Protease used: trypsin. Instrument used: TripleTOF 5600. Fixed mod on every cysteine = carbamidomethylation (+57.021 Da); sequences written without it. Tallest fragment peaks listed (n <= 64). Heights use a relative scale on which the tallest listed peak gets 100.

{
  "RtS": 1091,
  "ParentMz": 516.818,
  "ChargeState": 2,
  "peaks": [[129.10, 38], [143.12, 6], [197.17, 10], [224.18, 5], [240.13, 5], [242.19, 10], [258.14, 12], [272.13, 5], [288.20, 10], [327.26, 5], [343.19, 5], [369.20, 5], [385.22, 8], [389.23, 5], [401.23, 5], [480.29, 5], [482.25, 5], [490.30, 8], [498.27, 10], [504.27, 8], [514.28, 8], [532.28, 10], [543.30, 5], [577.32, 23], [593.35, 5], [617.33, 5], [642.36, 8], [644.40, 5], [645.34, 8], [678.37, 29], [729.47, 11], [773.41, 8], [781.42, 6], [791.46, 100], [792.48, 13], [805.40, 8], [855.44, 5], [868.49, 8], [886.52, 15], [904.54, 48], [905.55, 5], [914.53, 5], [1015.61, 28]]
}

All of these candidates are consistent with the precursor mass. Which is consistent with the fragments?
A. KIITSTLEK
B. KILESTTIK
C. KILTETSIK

A, which is KIITSTLEK.

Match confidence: 99%
What each peak is: 389.23 [y3+], 490.30 [y4+], 577.32 [y5+], 678.37 [y6+], 791.46 [y7+], 904.54 [y8+], 242.19 [b2+], 644.40 [b6+], 886.52 [b8+], 258.14 [y2-H2O+], 224.18 [b2-H2O+]